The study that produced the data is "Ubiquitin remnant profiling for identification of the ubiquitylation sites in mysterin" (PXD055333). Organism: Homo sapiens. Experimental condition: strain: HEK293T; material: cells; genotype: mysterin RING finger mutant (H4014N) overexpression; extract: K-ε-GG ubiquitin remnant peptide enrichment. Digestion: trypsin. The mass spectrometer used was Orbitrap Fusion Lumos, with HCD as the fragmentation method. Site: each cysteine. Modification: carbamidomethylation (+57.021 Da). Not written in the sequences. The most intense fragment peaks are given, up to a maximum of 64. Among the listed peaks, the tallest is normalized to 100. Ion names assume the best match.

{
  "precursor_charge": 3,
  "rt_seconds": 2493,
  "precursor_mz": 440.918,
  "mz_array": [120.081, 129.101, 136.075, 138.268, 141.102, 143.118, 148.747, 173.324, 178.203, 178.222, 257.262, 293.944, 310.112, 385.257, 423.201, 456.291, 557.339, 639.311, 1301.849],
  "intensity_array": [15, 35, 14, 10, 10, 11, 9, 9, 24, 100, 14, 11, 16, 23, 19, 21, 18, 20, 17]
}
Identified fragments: 385.257 = y_3 +PLR, 456.291 = y_4 +A, 557.339 = y_5 +T, 310.112 = b_3 +DGH, 423.201 = b_4 +L
Putative peptide: DGHLVK(+114.04)TAPLR - 99%
Calculated mass: 1319.7310 Da; Intensity explained: 24%; Backbone bonds with an ion: 5 of 10; Protein: Neurobeachin-like protein 2 (NBEAL2, Q6ZNJ1); Location: 701-711; Taxon: Homo sapiens